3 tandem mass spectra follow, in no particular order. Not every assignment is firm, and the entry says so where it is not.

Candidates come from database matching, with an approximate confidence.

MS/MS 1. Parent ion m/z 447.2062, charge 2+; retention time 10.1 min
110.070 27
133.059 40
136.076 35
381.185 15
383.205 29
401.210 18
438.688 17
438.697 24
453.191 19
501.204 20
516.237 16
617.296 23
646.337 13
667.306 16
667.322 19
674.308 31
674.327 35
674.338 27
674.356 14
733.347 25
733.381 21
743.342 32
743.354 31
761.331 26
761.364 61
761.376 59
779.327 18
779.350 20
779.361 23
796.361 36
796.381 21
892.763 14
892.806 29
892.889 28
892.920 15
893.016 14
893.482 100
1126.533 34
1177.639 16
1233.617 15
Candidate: PERFSGSN
Match confidence: highly likely
PTMs: none
Chemical formula: C37H56N12O14
Theoretical neutral mass: 892.4039 Da
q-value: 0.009
Fragment ions:
mz,ion
761.364,b7
133.059,y1
796.361,y7
674.327,b6
743.342,b7-H2O
383.205,b3
438.697,precursor-NH3++
617.296,b5
667.322,y6
779.327,y7-NH3
381.185,b7++
646.337,a6

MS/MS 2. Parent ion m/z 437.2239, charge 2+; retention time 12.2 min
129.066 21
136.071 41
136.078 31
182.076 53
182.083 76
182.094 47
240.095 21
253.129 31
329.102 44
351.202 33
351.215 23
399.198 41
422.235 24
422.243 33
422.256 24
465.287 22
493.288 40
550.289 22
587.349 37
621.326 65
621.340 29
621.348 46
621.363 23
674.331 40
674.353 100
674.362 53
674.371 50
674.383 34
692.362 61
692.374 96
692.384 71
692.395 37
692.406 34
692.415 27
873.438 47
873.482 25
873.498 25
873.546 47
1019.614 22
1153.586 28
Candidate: AQPPVGAAY
Match confidence: more likely than not
Fragment ions:
mz,ion
674.353,y7
692.374,b8
182.083,y1
674.362,b8-H2O
182.094,b2-H2O
422.243,int(QPPV)
351.202,int(PPVG)
136.078,imm. Y
621.340,b7
550.289,b6

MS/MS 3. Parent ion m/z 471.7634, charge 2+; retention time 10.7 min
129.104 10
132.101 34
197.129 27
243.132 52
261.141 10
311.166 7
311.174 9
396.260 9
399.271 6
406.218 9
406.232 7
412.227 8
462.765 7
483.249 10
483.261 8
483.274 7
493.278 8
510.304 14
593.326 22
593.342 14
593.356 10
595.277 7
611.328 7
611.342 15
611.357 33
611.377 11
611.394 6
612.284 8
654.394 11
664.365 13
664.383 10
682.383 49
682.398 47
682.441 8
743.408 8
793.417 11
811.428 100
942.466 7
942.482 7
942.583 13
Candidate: KAPVNTAEL
Match confidence: almost certain
PTMs: none
Chemical formula: C41H71N11O14
Theoretical neutral mass: 941.5182 Da
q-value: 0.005
Fragment ions:
mz,ion
811.428,b8
243.132,y2-H2O
682.383,b7
132.101,y1
611.357,b6
197.129,int(PV)
510.304,b5
593.342,b6-H2O
793.417,b8-H2O
654.394,a7
261.141,y2
664.383,b7-H2O
406.218,b8++
396.260,b4
493.278,b5-NH3
743.408,y7
462.765,precursor-H2O++

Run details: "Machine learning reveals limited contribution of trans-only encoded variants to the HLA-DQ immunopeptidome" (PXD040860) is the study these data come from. Sample species: Homo sapiens. Recorded for this sample: run type: fraction series; strain: IHW09072; material: HLA-homozygous B lymphoblastoid cells; medium: RPMI with 15% fetal bovine serum and sodium pyruvate; extract: HLA-DQ-bound peptides (SPVL3 antibody affinity eluate); fraction: RP-HPLC fraction 17. The experiment did not involve protease digestion of the sample. Note that the instrument was TripleTOF 5600.